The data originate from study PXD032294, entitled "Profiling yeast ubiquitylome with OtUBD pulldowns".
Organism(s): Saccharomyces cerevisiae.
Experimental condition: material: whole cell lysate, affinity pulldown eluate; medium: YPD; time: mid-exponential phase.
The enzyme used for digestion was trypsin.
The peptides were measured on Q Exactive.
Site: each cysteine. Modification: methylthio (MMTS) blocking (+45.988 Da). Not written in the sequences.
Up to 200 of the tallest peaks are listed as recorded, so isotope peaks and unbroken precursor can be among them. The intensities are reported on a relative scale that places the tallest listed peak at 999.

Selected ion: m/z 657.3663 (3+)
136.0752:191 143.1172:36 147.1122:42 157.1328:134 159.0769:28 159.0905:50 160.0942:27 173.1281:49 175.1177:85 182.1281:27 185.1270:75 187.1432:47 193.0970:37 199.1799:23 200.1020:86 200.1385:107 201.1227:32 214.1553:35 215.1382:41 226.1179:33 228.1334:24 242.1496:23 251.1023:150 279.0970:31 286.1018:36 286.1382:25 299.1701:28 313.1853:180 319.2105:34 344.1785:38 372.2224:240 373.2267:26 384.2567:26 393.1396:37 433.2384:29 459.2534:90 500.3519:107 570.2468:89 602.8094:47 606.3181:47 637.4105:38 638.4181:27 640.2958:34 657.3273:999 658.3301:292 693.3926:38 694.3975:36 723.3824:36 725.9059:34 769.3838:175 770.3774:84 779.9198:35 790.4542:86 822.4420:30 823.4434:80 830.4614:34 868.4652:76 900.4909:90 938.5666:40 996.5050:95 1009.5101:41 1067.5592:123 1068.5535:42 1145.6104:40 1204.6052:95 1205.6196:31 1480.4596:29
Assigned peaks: 136.0752: imm Y | 147.1122: y1 | 157.1328: a2 | 185.1270: b2 | 200.1020: internal-AQ | 200.1385: y2-H2O | 201.1227: y2-NH3 | 214.1553: internal-LQ-CO | 226.1179: internal-PGA | 228.1334: internal-QV | 242.1496: internal-LQ | 299.1701: internal-AQV | 313.1853: b3 | 372.2224: y4 | 373.2267: y4 isotope | 459.2534: y5 | 602.8094: y11++ | 606.3181: y6 | 723.3824: y13++ | 769.3838: y7 | 779.9198: y14++ | 868.4652: y8 | 996.5050: y9 | 1067.5592: y10 | 1068.5535: y10 isotope | 1204.6052: y11
Likeliest peptide: LAQVILQHAQVYFSPGAK, probability 99%
Intensity explained: 40%
Bond coverage: 13 of 17
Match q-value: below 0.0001
Observed mass: 1969.077 Da
Stretches of unproven order: L1-A2, L6-Q7, P15-A17